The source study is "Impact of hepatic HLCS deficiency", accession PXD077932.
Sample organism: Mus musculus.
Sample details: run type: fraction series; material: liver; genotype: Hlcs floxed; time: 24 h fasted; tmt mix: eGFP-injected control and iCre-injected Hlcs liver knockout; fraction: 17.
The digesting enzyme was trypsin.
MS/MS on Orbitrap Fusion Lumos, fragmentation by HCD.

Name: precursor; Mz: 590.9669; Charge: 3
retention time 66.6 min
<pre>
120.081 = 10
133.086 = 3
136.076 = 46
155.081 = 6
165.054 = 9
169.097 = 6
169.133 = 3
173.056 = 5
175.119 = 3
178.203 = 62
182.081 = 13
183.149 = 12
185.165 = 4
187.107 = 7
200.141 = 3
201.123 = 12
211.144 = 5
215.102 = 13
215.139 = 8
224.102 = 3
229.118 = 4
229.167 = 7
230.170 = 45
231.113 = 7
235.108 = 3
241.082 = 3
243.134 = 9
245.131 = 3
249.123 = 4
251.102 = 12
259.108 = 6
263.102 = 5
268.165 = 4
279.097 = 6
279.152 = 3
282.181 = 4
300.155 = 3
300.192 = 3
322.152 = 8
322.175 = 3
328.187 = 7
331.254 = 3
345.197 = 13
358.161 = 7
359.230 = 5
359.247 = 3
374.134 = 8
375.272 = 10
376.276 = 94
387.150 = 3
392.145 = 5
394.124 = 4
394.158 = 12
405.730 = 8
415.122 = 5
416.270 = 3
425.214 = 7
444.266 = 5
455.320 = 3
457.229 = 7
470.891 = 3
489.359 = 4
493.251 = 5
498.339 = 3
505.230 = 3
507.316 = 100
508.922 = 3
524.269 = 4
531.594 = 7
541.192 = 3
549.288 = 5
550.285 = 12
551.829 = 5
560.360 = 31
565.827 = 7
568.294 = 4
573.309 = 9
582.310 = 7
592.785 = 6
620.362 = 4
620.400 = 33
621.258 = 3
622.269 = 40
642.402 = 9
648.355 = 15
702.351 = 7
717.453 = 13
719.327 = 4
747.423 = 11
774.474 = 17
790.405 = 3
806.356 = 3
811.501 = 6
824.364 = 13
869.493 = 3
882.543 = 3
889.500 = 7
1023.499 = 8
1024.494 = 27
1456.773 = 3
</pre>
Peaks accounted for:
y1 +K[TMT6plex]	376.276
y2 +M	507.316
y3 +L	620.400
y4 +P	717.453
y4²⁺	359.230
y5 +G	774.474
y6 +D	889.500
b2 +VD	215.102
b3 +I	328.187
b4 +E	457.229
b6 +FD	719.327
y1-NH3	359.247
a2	187.107
a3	300.192
GPL internal	268.165
DIE internal	358.161
EFD-H2O internal	374.134
EFD internal	392.145
DYD internal	394.124
DIEF internal	505.230
FDYD internal	541.192
immonium F	120.081
immonium Y	136.076
cleaved tag	230.170
Suggested sequence: VDIEFDYDGPLMK[TMT6plex], probability 0.99
Modifications: a TMT 6/10/11-plex tag on K13 | Formula: C78[13C]4H124N15[15N]O25S | Monoisotopic mass: 1769.8749 Da | Error: +2.3 ppm | Explained intensity: 43% | Cleavages seen: 10 of 12 | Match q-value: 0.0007 | Organism: Mus musculus | Neutral mass: 1769.879 Da